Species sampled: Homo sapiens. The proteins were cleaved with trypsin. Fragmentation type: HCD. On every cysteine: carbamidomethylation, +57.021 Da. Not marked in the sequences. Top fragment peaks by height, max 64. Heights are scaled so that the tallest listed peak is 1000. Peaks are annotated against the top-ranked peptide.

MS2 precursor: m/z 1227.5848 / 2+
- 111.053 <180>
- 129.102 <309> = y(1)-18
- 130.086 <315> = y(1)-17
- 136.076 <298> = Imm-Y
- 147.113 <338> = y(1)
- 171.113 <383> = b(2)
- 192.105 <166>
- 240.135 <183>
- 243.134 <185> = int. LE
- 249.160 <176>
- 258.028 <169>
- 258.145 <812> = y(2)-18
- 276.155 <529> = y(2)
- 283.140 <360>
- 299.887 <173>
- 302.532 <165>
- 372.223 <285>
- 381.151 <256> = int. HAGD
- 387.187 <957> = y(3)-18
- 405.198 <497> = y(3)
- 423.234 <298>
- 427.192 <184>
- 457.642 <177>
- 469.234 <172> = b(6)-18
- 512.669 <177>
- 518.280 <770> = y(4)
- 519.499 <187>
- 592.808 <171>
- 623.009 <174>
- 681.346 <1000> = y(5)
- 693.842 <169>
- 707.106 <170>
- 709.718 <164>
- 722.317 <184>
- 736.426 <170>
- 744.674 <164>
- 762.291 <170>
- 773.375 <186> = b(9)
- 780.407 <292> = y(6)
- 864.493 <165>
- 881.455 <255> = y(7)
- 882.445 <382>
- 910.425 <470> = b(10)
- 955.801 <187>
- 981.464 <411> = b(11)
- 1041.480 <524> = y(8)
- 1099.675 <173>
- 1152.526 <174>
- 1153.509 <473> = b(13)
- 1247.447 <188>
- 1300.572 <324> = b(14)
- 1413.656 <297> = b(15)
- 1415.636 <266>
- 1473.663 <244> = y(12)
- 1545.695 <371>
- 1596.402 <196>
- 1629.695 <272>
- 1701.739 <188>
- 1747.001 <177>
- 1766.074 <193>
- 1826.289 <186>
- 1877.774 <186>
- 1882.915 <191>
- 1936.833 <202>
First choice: VAGTASGTQHAGDFICTVYLEEK
Confidence: 0.99
Could also be: none
Modified residues: only the fixed ones; Intensity explained: 56%; Cleavages seen: 14 of 22; Source protein: Arf-GAP with Rho-GAP domain, ANK repeat and PH domain-containing protein 1 (ARAP1, Q96P48)